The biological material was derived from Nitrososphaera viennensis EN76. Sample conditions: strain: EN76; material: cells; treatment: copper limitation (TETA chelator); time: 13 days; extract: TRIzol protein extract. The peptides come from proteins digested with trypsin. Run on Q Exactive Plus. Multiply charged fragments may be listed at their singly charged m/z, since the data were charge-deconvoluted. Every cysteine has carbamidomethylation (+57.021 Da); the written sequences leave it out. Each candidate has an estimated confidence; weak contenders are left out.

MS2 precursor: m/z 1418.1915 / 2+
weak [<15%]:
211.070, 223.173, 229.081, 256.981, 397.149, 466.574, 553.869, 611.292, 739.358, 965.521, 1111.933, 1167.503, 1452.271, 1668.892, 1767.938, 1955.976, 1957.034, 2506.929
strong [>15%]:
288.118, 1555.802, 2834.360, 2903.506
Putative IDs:
1. LGYSDDQTGMVIPENHLLIQSMAFR: 0.90
Modifications: none; Elemental formula: C124H195N33O39S2; Mass error: -1.7 ppm; Matched intensity: 56%; Bond coverage: 6 of 24; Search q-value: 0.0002; Protein: Putative glyceraldehyde-3-phosphate dehydrogenase, phosphorylating (gap, A0A060HNE8); Taxon: Nitrososphaera viennensis
Fragment ions: {"y_5": 611.292, "y_6": 739.358, "y_8": 965.521, "b_11": 1167.503, "y_13": 1555.802, "y_14": 1668.892, "y_15": 1767.938}